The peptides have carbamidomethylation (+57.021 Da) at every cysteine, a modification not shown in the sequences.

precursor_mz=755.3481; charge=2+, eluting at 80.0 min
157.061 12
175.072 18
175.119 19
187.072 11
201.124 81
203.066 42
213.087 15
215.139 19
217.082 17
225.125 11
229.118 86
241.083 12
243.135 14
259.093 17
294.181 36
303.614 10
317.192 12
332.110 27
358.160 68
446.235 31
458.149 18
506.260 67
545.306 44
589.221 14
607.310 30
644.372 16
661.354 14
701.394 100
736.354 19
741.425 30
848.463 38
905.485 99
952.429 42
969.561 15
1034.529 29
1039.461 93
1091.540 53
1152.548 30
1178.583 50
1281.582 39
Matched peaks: {"175.072": "a(2)", "175.119": "y(1)", "187.072": "GE internal", "203.066": "b(2)", "217.082": "ES internal", "317.192": "y(3)", "332.110": "b(3)", "446.235": "y(4)", "458.149": "b(5)-H2O", "545.306": "y(5)", "644.372": "y(6)", "701.394": "y(7)", "848.463": "y(8)", "905.485": "y(9)", "1034.529": "y(10)", "1091.540": "y(11)", "1178.583": "y(12)"}
Proposed peptide: SDESGEGFGVVEAAR
Confidence: firm, 99%
Competing matches: none close
Mods: none
Formula: C62H96N18O26
Cleavages seen: 12 of 14
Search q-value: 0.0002
Further peaks fit a co-eluting peptide: VEELSSEETPDFK/2 at m/z 755.35, with b(2) 229.118, y(2) 294.181, b(3) 358.160, y(4) 506.260, y(5) 607.310, y(6) 736.354, y(8) 952.429, y(9) 1039.461, y(10) 1152.548, y(11) 1281.582

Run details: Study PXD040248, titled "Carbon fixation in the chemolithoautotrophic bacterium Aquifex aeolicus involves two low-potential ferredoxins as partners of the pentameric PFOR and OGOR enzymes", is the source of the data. The sample material stems from Aquifex aeolicus. Sample conditions: strain: VF5; material: cells; medium: SME mineral medium with thiosulfate under H2/CO2; time: late exponential phase; extract: total protein extract (5% SDS), S-Trap digestion. Proteins were cut into peptides with trypsin. MS instrument: Q Exactive | fragmentation: HCD.